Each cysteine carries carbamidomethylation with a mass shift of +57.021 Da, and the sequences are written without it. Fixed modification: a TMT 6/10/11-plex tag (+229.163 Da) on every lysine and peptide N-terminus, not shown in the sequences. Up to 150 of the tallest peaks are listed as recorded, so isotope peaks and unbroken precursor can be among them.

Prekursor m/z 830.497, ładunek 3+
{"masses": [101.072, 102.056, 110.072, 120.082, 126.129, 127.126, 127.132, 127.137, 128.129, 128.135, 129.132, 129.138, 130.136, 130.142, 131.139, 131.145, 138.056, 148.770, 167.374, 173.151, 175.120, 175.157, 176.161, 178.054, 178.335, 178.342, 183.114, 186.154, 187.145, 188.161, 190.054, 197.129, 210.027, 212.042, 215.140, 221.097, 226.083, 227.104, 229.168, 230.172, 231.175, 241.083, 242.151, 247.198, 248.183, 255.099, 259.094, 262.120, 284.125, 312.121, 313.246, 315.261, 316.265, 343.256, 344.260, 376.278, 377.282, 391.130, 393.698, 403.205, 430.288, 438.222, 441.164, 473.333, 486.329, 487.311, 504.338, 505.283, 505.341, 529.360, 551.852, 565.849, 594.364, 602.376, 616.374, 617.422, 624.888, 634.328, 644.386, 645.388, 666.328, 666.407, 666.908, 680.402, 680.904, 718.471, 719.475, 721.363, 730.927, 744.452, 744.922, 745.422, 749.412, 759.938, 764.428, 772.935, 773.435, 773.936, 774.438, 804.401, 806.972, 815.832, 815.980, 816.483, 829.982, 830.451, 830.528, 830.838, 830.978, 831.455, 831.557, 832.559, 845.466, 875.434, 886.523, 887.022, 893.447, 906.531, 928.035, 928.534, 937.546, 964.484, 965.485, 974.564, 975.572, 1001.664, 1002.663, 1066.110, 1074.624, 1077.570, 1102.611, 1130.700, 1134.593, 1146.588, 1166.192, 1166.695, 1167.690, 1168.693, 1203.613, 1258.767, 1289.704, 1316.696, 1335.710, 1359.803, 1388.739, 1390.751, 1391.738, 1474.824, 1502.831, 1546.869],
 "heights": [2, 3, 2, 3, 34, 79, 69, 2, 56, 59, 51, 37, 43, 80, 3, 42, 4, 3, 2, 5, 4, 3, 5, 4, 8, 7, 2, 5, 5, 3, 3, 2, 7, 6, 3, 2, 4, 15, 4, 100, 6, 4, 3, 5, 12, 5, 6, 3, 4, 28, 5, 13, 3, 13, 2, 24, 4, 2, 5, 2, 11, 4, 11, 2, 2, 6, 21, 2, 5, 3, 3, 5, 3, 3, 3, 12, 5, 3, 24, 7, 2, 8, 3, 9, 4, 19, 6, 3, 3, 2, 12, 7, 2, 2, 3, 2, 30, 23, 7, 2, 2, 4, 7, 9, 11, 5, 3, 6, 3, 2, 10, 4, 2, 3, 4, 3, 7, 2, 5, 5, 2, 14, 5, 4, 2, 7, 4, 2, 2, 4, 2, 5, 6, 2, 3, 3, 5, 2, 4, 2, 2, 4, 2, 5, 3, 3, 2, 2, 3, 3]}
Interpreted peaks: y1 +K (376.278) | y2 +Q (504.338) | y3 +I (617.422) | y4 +T (718.471) | y7 +GII (1001.664) | y9 +QE (1258.767) | b1 +I (343.256) | b2 +S (430.288) | b3 +V (529.360) | b4 +D (644.386) | b6 +KE (1130.700) | b6++ (565.849) | b7++ +T (616.374) | b8 +Q (1359.803) | b8++ (680.402) | b9++ +E (744.922) | b10++ +G (773.435) | b12++ +II (886.523) | y2-H2O (486.329) | y2-NH3 (487.311) | b10-H2O++ (764.428) | b13-H2O++ (928.035) | a1 (315.261) | immonium Q (101.072) | immonium E (102.056) | tag ion (230.172) | reporter (126.129) | reporter (127.126) | reporter (127.132) | reporter (127.137) | reporter (128.129) | reporter (128.135) | reporter (129.132) | reporter (129.138) | reporter (130.136) | reporter (130.142) | reporter (131.139) | reporter (131.145) | tag ion iso1 (231.175) | a1 iso1 (316.265) | b1 iso1 (344.260) | y1 iso1 (377.282) | y2 iso1 (505.341) | b4 iso1 (645.388) | b8++ iso1 (680.904) | y4 iso1 (719.475) | b9++ iso1 (745.422) | b10++ iso1 (773.936) | b10++ iso2 (774.438) | b12++ iso1 (887.022) | b13-H2O++ iso1 (928.534) | y7 iso1 (1002.663)
Peptide call: ISVDKETQEGIITIQK [very high]
Mods: only the fixed ones | Bonds covered: 13 of 15 | Protein match: Cadherin-7 (CDH7, Q9ULB5) | Species: Homo sapiens

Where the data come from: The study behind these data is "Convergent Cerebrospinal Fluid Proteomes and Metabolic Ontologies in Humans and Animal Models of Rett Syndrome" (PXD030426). Species listed for the study: Homo sapiens and Rattus norvegicus. The enzyme used for digestion was trypsin. Measured on Orbitrap Fusion Lumos (HCD).